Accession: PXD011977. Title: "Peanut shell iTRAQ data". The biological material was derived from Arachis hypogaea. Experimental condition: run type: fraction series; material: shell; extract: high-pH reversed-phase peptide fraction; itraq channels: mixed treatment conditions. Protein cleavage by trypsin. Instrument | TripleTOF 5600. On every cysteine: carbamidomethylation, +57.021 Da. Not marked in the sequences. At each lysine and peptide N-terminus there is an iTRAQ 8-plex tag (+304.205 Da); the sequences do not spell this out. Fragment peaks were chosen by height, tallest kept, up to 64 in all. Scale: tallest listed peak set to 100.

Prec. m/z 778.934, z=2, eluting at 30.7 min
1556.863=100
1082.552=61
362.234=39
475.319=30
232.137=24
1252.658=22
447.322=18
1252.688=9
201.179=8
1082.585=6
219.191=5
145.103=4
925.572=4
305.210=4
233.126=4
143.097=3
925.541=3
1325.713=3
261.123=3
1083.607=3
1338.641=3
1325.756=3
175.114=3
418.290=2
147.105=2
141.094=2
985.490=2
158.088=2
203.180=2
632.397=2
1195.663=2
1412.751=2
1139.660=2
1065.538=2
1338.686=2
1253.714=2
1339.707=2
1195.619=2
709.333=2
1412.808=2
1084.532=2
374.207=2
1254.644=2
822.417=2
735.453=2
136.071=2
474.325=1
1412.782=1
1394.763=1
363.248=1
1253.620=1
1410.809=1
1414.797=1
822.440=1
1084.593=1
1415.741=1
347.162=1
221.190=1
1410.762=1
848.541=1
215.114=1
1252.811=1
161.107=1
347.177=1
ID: GIPYLNTFDGR
ID confidence: near certain
Chemical formula: C64[13C]7H109N18[15N]O20
Peak identities:
y9	1082.552
b1	362.234
b2	475.319
y2	232.137
a2	447.322
b9	1325.713
y8	985.490
y10	1195.619
y6	709.333
int. IPY	374.207
y7	822.417
b4	735.453
y3	347.162
b5	848.541
y2-NH3	215.114